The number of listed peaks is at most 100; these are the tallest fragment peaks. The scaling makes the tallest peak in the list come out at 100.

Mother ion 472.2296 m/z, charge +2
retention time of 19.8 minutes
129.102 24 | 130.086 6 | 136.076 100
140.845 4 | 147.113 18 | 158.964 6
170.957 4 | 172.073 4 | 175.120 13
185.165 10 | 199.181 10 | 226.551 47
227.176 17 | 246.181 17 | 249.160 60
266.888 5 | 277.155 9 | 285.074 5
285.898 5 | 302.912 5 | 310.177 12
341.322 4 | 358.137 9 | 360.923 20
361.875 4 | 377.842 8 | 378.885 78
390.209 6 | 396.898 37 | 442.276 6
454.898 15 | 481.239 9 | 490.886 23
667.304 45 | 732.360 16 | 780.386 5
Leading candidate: YIADGNYK
Confidence in the match: 0.99
Alternatives: nothing close
Chemical formula: C43H62N10O14 | Error: -0.1 ppm | Backbone bonds with an ion: 5 of 7 | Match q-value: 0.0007 | Observed mass: 942.445 Da
Peak annotations: y1-18 at 129.102, y1-17 at 130.086, immonium Y at 136.076, y1 at 147.113, a2 at 249.160, b2 at 277.155, y2 at 310.177, internal-ADGN at 358.137, y4 at 481.239, y6 at 667.304, y7 at 780.386

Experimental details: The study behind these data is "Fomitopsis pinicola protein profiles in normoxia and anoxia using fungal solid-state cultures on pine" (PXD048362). The origin of the sample is Fomitopsis pinicola. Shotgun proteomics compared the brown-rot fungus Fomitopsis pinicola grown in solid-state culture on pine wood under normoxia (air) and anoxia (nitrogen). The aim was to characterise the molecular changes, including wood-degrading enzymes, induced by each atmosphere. The proteins underwent trypsin digestion. Instrument used: Orbitrap Exploris 480.